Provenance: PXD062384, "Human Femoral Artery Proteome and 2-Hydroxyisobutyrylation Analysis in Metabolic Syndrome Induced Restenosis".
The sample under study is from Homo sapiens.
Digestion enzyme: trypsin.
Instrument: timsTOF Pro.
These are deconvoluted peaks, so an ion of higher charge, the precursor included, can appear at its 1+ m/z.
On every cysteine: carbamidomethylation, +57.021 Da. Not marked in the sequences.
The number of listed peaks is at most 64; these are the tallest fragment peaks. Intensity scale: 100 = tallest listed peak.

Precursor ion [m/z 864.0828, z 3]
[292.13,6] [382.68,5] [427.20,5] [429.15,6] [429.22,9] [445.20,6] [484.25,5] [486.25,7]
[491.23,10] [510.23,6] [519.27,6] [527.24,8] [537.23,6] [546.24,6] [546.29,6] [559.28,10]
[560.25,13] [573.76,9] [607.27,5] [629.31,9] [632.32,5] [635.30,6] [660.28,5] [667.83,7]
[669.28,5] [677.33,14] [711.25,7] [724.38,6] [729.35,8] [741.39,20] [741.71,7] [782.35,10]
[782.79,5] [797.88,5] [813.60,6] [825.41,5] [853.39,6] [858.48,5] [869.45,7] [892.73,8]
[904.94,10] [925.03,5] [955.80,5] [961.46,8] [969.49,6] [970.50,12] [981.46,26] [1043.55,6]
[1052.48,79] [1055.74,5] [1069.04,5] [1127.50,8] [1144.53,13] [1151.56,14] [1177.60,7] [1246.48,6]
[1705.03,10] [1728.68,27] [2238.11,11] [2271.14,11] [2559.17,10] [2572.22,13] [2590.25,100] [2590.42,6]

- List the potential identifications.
  - SHQGQMLAQYIESFTQGSIEAHK: 0.99

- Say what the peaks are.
  382.68 -> b7-H2O++; 427.20 -> b8++; 484.25 -> y4; 491.23 -> b9++; 559.28 -> y10++; 629.31 -> b11++; 669.28 -> b6; 724.38 -> y7-NH3; 741.39 -> y7; 782.35 -> b7; 825.41 -> a8; 853.39 -> b8; 869.45 -> y8; 904.94 -> y16++; 970.50 -> y9; 981.46 -> b9; 1127.50 -> b10-NH3; 1144.53 -> b10; 2238.11 -> y20; 2590.25 -> parent

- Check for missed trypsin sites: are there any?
  The peptide contains none.

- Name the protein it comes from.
  Dipeptidyl peptidase 3 (DPP3, Q9NY33), residues 272 to 294.

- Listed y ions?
  y4, y7, y8, y9, y10, y16 and y20.